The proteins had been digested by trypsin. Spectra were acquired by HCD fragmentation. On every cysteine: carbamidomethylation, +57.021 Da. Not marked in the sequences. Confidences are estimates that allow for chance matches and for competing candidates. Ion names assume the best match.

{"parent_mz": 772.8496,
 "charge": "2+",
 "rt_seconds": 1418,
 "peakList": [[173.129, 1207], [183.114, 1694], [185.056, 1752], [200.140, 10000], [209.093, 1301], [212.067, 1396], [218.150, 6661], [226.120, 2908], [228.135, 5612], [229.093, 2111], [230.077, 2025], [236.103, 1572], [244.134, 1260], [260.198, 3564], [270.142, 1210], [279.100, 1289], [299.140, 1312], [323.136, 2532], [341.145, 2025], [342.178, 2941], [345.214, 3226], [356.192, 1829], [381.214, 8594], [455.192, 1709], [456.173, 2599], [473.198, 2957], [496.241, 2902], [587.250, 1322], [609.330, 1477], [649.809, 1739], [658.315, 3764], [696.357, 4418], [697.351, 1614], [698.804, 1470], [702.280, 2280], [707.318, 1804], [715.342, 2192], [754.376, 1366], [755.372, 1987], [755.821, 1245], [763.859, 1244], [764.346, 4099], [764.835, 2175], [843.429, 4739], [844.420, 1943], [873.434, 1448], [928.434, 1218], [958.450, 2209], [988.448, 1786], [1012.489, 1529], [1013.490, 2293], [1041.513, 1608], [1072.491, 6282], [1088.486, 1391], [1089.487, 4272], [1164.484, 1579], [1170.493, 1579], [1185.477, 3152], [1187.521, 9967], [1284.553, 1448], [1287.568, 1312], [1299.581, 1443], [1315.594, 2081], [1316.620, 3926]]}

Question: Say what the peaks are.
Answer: 200.140 is y2-H2O, 212.067 is b2-H2O, 218.150 is y2, 230.077 is b2, 279.100 is internal-DY, 341.145 is b3-NH3, 381.214 is y3, 455.192 is b4-H2O, 456.173 is b4-NH3, 473.198 is b4, 496.241 is y4, 587.250 is b5, 609.330 is y5, 649.809 is y11-NH3++, 658.315 is y11++, 696.357 is y6, 702.280 is b6, 715.342 is y12++, 764.346 is precursor-NH3++, 843.429 is y7, 958.450 is y8, 1072.491 is y9, 1164.484 is b10, 1170.493 is y10-NH3, 1187.521 is y10, 1315.594 is y11

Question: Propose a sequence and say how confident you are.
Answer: DNKDNDFSLDYAK
Reliability: 99%